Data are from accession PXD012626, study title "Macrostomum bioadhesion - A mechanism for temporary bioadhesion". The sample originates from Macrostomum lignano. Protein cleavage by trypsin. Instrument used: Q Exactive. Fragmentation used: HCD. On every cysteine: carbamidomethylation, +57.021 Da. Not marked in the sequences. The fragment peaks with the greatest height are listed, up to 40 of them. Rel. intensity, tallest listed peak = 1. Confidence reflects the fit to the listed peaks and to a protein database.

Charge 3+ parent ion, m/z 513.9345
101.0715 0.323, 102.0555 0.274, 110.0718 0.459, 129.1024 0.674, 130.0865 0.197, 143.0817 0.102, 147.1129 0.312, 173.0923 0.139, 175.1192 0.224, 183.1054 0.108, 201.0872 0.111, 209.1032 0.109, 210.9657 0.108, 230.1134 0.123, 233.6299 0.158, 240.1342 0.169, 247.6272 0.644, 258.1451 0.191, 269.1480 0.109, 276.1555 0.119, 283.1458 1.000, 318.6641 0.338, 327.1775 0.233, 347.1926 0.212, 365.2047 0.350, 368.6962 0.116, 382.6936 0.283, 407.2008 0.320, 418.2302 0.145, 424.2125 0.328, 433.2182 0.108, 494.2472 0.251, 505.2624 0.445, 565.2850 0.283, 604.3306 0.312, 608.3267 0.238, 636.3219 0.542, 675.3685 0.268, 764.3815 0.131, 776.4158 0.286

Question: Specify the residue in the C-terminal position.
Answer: K (lysine).

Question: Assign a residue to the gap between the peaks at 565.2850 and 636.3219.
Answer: Between the peaks lies a gap of 71.0369, matching alanine (A), for which the residue mass is 71.0371.

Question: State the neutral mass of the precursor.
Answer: 1538.782 Da, i.e. (m/z − 1.00728) × 3.

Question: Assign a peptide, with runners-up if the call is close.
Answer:
- RAHEAAQTAVSAAEK | secure

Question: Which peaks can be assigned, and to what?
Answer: 101.0715: imm Q, 102.0555: imm E, 110.0718: imm H, 129.1024: y1-18, 130.0865: y1-17, 143.0817: int. AA, 147.1129: y1, 173.0923: int. TA, 183.1054: b3^2, 201.0872: int. EA, 209.1032: int. AH, 230.1134: int. QT, 247.6272: b4^2, 258.1451: y2-18, 276.1555: y2, 283.1458: b5^2, 318.6641: b6^2, 347.1926: y3, 365.2047: b3, 382.6936: b7^2, 418.2302: y4, 424.2125: b8-18^2, 433.2182: b8^2, 494.2472: b4, 505.2624: y5, 565.2850: b5, 604.3306: y6, 608.3267: a6, 636.3219: b6, 675.3685: y7, 764.3815: b7, 776.4158: y8

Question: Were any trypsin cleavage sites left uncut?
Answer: 1 (after R1).